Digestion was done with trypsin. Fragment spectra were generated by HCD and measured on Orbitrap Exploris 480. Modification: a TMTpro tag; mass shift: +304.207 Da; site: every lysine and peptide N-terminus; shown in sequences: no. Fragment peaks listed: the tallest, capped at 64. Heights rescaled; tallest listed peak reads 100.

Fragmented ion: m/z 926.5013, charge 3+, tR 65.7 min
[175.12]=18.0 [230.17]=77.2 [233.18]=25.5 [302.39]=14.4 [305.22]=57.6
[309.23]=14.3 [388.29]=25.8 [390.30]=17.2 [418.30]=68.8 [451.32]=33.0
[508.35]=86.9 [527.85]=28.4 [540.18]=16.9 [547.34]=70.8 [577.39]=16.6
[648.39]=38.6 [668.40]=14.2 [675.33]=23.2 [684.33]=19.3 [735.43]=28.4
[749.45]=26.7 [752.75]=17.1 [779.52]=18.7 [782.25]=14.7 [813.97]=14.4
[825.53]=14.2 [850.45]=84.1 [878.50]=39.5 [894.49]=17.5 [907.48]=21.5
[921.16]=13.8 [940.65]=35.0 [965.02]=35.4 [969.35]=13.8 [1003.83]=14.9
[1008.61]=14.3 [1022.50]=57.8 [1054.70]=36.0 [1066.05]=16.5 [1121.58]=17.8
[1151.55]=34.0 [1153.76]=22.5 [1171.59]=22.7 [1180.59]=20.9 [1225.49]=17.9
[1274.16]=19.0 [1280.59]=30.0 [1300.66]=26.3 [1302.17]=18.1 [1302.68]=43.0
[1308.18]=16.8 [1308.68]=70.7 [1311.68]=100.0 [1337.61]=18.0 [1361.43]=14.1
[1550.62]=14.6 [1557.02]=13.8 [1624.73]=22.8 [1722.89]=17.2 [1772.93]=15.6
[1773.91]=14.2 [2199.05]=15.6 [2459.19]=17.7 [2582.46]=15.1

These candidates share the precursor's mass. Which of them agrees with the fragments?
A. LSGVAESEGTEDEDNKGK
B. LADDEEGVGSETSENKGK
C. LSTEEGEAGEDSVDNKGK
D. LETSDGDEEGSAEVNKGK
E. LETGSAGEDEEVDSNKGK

Result: D, LETSDGDEEGSAEVNKGK.

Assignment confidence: very high
What each peak is:
  305.22 intact tag
  390.30 a1+
  418.30 b1+
  451.32 y1+
  508.35 y2+
  527.85 y4++
  547.34 b2+
  577.39 y5++
  648.39 b3+
  735.43 b4+
  749.45 y9++
  813.97 y10++
  850.45 b5+
  878.50 y11++
  907.48 b6+
  940.65 y3+
  1022.50 b7+
  1054.70 y4+
  1151.55 b8+
  1153.76 y5+
  1171.59 y17-H2O++
  1180.59 y17++
  1280.59 b9+
  1337.61 b10+
  1624.73 b13+